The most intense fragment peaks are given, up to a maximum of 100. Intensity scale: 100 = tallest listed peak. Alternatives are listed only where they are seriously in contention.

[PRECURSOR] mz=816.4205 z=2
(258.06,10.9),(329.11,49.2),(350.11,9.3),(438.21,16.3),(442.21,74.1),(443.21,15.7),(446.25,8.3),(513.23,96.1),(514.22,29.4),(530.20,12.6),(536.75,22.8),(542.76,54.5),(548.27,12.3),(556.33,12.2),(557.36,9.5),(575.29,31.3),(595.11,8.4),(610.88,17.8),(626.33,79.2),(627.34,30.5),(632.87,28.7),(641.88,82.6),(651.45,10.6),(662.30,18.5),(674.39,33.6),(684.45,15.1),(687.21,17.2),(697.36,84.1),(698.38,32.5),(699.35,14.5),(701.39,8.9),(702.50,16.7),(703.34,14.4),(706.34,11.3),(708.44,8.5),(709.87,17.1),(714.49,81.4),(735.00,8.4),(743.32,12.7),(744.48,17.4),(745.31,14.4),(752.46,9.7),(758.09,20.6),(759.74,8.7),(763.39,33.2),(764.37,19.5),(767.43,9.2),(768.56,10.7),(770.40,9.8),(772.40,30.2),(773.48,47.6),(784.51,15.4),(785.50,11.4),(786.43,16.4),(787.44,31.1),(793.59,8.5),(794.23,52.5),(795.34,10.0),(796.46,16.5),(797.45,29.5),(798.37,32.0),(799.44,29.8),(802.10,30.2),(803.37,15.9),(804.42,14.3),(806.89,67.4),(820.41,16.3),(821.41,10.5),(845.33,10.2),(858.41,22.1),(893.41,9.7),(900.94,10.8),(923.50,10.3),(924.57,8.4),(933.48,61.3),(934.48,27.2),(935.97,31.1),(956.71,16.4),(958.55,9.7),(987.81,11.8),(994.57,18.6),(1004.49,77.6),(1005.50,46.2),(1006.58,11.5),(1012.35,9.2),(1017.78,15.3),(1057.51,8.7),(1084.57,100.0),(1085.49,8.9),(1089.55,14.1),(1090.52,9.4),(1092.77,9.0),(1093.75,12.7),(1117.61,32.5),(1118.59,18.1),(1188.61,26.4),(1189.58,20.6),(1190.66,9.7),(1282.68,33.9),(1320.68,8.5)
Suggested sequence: YGEPTPEALVESALR - 99%
Mods: none; Calculated monoisotopic mass: 1630.8203 Da; Precursor mass error: +3.8 ppm; Bonds covered: 9 of 14; Protein: 4-hydroxy-3-methylbut-2-en-1-yl diphosphate synthase (flavodoxin) (ispG, A0A1E7YLC6); Position in protein: 149-163; Organism: Acidithiobacillus caldus; Stretches of unproven order: P4-T5, P6-E7, S12-R15
Fragment assignments:
y10	1084.57
y12++	641.88
y10++	542.76
y12	1282.68
y6	674.39
y5	575.29
y7	787.44
y8	858.41
b5-H2O	530.20
b5	548.27
y13++	706.34
b8	845.33
y7-NH3	770.40
b9	958.55
b3	350.11
y10 isotope	1085.49
b10	1057.51
y14++	735.00
y4	446.25

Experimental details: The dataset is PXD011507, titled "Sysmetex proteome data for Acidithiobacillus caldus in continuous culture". The sample material stems from Acidithiobacillus caldus. Reference proteome of the acidophilic sulfur-oxidising bacterium Acidithiobacillus caldus grown axenically in continuous culture, part of a biomining project studying planktonic and biofilm cells of single and mixed acidophile cultures on chalcopyrite. Digested with trypsin. Fragmentation: CID; instrument: LTQ Orbitrap Elite. The fragment scans are low resolution (about ±0.5 m/z).